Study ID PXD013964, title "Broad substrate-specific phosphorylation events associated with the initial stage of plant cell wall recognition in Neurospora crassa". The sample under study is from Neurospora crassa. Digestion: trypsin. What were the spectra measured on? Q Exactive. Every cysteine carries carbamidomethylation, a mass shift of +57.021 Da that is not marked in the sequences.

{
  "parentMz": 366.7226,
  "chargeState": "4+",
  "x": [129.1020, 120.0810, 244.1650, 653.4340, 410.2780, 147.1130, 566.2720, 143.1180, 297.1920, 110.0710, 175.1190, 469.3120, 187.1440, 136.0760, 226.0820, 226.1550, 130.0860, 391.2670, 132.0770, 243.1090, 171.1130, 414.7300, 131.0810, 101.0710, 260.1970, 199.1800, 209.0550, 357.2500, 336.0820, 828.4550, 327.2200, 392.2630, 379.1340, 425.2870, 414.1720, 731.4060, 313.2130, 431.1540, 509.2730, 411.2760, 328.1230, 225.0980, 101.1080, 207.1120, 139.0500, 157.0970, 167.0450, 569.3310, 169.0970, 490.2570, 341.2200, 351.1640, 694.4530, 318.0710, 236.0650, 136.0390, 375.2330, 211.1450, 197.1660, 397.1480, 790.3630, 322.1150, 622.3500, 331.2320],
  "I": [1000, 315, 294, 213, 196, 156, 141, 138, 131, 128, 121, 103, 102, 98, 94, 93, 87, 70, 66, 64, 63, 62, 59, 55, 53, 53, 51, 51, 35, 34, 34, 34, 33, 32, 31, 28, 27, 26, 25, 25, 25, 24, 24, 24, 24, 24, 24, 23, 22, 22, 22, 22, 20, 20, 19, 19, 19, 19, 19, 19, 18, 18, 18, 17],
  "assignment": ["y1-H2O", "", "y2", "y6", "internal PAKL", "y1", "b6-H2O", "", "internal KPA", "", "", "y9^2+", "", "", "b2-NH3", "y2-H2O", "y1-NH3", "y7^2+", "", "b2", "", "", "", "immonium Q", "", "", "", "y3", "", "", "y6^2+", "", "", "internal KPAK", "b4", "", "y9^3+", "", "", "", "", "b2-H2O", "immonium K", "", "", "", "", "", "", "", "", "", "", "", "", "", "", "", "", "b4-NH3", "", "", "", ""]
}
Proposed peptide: NQNGLGVKPAKLPK (high, 99%)
Modifications: none; Calculated monoisotopic mass: 1462.8620 Da; Precursor mass error: -0.5 ppm; Source protein: Delta-12 fatty acid desaturase (ods, Q7S463); Protein positions: 466-479; Stretches of unproven order: N1-Q2, N3-G4, G6-V7, P9-K11